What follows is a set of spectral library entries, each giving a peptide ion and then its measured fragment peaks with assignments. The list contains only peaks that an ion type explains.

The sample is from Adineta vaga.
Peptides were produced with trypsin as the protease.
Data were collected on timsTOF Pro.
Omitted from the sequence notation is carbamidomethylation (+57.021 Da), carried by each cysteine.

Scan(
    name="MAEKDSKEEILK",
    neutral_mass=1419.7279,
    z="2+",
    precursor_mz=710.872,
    peaks=[
    (260.193, 129, "y2"),
    (304.131, 109, "a3"),
    (460.213, 80, "b8²⁺"),
    (460.230, 157, "b4"),
    (502.324, 372, "y4"),
    (524.737, 219, "b9²⁺"),
    (575.252, 80, "b5"),
    (581.267, 157, "b10²⁺"),
    (600.831, 412, "y10-H2O²⁺"),
    (601.325, 101, "y10-NH3²⁺"),
    (609.833, 380, "y10²⁺"),
    (637.816, 652, "b11²⁺"),
    (644.280, 208, "b6-H2O"),
    (701.862, 845, "precursor-H2O²⁺"),
    (759.467, 80, "y6"),
    (790.371, 151, "b7"),
    (846.487, 338, "y7"),
    (961.527, 999, "y8"),
    (1030.457, 86, "b9-H2O"),
    (1048.457, 183, "b9"),
    (1089.596, 174, "y9"),
    (1143.523, 99, "b10-H2O"),
    (1161.549, 253, "b10"),
    (1162.551, 301, "b10 13C"),
    (1271.686, 75, "y11-H2O"),
    (1274.641, 195, "b11")
]
)
Posterior probability: 99%

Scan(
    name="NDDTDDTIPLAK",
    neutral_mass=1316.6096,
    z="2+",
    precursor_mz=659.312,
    peaks=[
    (213.054, 33, "b2-NH3"),
    (218.151, 47, "y2"),
    (230.078, 28, "b2"),
    (282.181, 32, "internal-PLA"),
    (328.080, 29, "b3-NH3"),
    (331.233, 40, "y3"),
    (332.112, 28, "internal-DDT"),
    (345.105, 160, "b3"),
    (410.277, 42, "y4-H2O"),
    (428.147, 76, "b4-H2O"),
    (428.288, 999, "y4"),
    (429.125, 75, "b4-NH3"),
    (446.154, 101, "b4"),
    (447.136, 35, "internal-DDTD"),
    (541.370, 177, "y5"),
    (543.170, 36, "b5-H2O"),
    (544.156, 53, "b5-NH3"),
    (561.181, 52, "b5"),
    (593.292, 31, "y11-H2O²⁺"),
    (642.419, 168, "y6"),
    (650.309, 80, "precursor-H2O²⁺"),
    (650.797, 130, "precursor-NH3²⁺"),
    (676.206, 52, "b6"),
    (739.440, 34, "y7-H2O"),
    (757.443, 188, "y7"),
    (759.240, 144, "b7-H2O"),
    (777.254, 141, "b7"),
    (872.323, 65, "b8-H2O"),
    (872.474, 427, "y8"),
    (890.339, 68, "b8"),
    (973.516, 275, "y9"),
    (1088.546, 201, "y10"),
    (1203.576, 53, "y11")
]
)
Posterior probability: 99%

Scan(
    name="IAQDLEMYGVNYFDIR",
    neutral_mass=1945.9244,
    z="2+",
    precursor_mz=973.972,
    peaks=[
    (288.203, 178, "y2"),
    (315.130, 81, "internal-AQD"),
    (358.160, 89, "internal-DLE"),
    (428.214, 282, "b4"),
    (513.302, 87, "a5"),
    (523.287, 126, "b5-H2O"),
    (541.298, 225, "b5"),
    (550.297, 193, "y4"),
    (642.348, 98, "a6"),
    (670.340, 512, "b6"),
    (783.368, 98, "b7-H2O"),
    (801.382, 789, "b7"),
    (827.406, 380, "y6"),
    (881.916, 236, "y14²⁺"),
    (917.424, 141, "y15²⁺"),
    (926.475, 357, "y7"),
    (964.449, 339, "b8"),
    (966.461, 118, "y8-NH3"),
    (983.491, 999, "y8"),
    (1021.469, 80, "b9"),
    (1146.553, 626, "y9"),
    (1277.600, 296, "y10"),
    (1406.641, 330, "y11")
]
)
Posterior probability: 99%

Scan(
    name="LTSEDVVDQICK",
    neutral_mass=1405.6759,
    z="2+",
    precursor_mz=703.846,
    peaks=[
    (215.139, 57, "b2"),
    (217.082, 33, "internal-SE"),
    (284.160, 149, "b3-H2O"),
    (290.117, 113, "y2-NH3"),
    (307.145, 217, "y2"),
    (314.099, 42, "internal-SED-H2O"),
    (314.170, 27, "internal-DVV"),
    (332.108, 164, "internal-SED"),
    (403.219, 34, "a4"),
    (413.204, 43, "b4-H2O"),
    (420.227, 214, "y3"),
    (431.216, 140, "b4"),
    (433.157, 108, "internal-TSED"),
    (528.233, 111, "b5-H2O"),
    (531.266, 27, "y4-NH3"),
    (546.240, 206, "b5"),
    (548.286, 317, "y4"),
    (553.266, 32, "y9²⁺"),
    (587.777, 127, "y10-H2O²⁺"),
    (588.273, 143, "y10-NH3²⁺"),
    (596.780, 100, "y10²⁺"),
    (617.312, 89, "a6"),
    (627.301, 163, "b6-H2O"),
    (638.299, 67, "y11-H2O²⁺"),
    (645.309, 304, "b6"),
    (663.312, 727, "y5"),
    (694.842, 183, "precursor-H2O²⁺"),
    (744.375, 101, "b7"),
    (745.354, 33, "y6-NH3"),
    (762.383, 999, "y6"),
    (861.446, 408, "y7"),
    (969.447, 33, "b9-H2O"),
    (976.477, 516, "y8"),
    (987.460, 51, "b9"),
    (1100.542, 92, "b10"),
    (1105.518, 233, "y9"),
    (1174.541, 34, "y10-H2O"),
    (1192.549, 674, "y10"),
    (1293.604, 159, "y11")
]
)
Posterior probability: 99%